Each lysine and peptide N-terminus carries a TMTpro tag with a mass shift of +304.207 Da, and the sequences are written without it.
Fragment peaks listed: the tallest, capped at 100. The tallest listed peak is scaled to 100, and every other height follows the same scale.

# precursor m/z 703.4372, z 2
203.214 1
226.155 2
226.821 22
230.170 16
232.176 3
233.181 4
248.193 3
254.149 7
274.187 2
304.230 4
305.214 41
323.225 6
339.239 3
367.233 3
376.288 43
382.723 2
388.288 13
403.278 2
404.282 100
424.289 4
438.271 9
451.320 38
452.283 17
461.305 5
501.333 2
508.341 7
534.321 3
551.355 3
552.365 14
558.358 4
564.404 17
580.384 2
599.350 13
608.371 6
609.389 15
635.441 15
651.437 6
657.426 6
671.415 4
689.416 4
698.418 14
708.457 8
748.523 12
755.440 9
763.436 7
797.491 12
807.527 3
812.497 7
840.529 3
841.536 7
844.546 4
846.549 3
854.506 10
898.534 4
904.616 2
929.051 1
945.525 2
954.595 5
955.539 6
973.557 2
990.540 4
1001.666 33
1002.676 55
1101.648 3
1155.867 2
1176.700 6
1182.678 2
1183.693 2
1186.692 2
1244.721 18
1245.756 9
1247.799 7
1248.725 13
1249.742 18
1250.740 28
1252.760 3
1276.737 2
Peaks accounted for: 305.214 is whole tag, 424.289 is a1, 451.320 is y1, 452.283 is b1, 508.341 is y2, 599.350 is b2, 609.389 is y3, 698.418 is b3, 708.457 is y4, 797.491 is b4, 807.527 is y5, 898.534 is b5, 954.595 is y6
Sequences that fit:
* FFVVTGK: 0.99
PTMs: only the fixed ones | Elemental formula: C56[13C]14H110N10[15N]4O15 | Theoretical neutral mass: 1404.8626 Da | Precursor error: -2.0 ppm | Matched intensity: 23% | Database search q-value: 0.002 | Protein match: Nitroreductase domain-containing protein (Bd0135, Q6MRF2) | Observed mass: 1404.860 Da
Probably mixed in: VPGVLALK/2 at m/z 702.97, with 501.333 is b2, 558.358 is b3, 564.404 is y2, 635.441 is y3, 657.426 is b4, 748.523 is y4, 904.616 is y6, 1001.666 is y7

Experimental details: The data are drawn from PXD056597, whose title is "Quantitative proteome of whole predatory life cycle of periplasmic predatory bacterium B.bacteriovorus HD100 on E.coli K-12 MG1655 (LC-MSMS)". In terms of species, the sample is from Bdellovibrio bacteriovorus HD100. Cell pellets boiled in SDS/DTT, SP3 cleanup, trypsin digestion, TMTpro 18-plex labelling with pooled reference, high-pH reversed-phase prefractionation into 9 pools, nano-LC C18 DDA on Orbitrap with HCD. Recorded for this sample: strain: HD100 and K-12 MG1655; material: cell pellet; genotype: wild type; medium: Ca/HEPES buffer. Peptides were generated by digestion with trypsin. The instrument was Orbitrap Fusion Lumos.